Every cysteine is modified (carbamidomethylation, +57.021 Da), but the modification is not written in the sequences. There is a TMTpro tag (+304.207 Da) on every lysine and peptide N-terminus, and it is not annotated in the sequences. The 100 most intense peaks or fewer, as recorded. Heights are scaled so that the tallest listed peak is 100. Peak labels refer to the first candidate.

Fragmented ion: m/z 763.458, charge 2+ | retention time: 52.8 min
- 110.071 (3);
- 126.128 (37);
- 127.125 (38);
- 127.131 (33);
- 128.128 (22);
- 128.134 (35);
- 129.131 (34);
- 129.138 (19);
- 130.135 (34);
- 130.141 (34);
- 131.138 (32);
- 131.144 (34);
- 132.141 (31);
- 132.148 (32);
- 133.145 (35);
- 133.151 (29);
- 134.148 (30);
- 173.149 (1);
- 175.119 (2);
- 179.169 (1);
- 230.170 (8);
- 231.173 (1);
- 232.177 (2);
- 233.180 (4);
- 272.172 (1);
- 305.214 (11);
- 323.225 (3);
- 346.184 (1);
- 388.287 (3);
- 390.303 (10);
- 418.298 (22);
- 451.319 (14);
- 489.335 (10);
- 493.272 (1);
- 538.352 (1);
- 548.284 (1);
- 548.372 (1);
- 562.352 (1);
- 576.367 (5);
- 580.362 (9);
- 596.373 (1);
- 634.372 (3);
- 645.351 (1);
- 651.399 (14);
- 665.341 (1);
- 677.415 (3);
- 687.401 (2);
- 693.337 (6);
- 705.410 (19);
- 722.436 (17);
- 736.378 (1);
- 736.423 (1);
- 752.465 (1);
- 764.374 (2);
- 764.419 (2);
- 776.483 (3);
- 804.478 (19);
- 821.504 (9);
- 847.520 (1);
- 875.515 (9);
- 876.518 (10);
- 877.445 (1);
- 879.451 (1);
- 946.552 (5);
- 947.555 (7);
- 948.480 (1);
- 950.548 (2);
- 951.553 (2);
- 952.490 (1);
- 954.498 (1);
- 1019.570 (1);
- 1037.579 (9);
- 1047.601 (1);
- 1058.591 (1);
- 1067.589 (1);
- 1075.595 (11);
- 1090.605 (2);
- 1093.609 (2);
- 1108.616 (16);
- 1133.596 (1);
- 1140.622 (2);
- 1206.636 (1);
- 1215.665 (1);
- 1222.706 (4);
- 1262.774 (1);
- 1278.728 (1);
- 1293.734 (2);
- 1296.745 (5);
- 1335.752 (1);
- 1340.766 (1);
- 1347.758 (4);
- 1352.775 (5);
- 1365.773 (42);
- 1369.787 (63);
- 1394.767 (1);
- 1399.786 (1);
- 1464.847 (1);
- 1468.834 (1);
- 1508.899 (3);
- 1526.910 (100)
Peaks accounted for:
451.32,y_1 +K
580.36,y_2 +E
651.40,y_3 +A
722.44,y_4 +A
821.50,y_5 +V
950.55,y_6 +E
1037.58,y_7 +S
1108.62,y_8 +A
418.30,b_1 +I
489.34,b_2 +A
576.37,b_3 +S
705.41,b_4 +E
804.48,b_5 +V
875.52,b_6 +A
946.55,b_7 +A
1075.60,b_8 +E
562.35,y_2-H2O
634.37,y_3-NH3
1019.57,y_7-H2O
1090.61,y_8-H2O
687.40,b_4-H2O
390.30,a_1
548.37,a_3
677.42,a_4
776.48,a_5
847.52,a_6
1047.60,a_8
305.21,tag ion
126.13,reporter
127.13,reporter
127.13,reporter
128.13,reporter
128.13,reporter
129.13,reporter
129.14,reporter
130.14,reporter
130.14,reporter
131.14,reporter
131.14,reporter
132.14,reporter
132.15,reporter
133.15,reporter
133.15,reporter
134.15,reporter
951.55,y_6 M+1
Top candidate: IASEVAAEK
Match probability: 99%
PTMs: only the fixed ones
Chemical formula: C55[13C]14H118N12[15N]4O21
Share of listed intensity explained: 70%
Backbone bonds with an ion: 8 of 8
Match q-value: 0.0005
Peptide ends: one end was not made by the enzyme

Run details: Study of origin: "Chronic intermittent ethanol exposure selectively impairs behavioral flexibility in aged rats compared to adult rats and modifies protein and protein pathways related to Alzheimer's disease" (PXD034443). Taxon: Rattus norvegicus. Young adult (8 weeks) and aged (70 weeks) rats received ethanol or water by gavage every other day ten times, then were tested for spatial memory and behavioral flexibility. Hippocampal proteomes and phosphoproteomes were compared between ethanol- and water-treated rats within each age group using TMTpro multiplexing, with one plex per age group fractionated into many runs. The sample: material: hippocampus; time: young adult (8 weeks old at start); tmt mix: ethanol gavage and water gavage rats; fraction: 24. The digestion used trypsin. The experiment used Q Exactive HF as its mass spectrometer.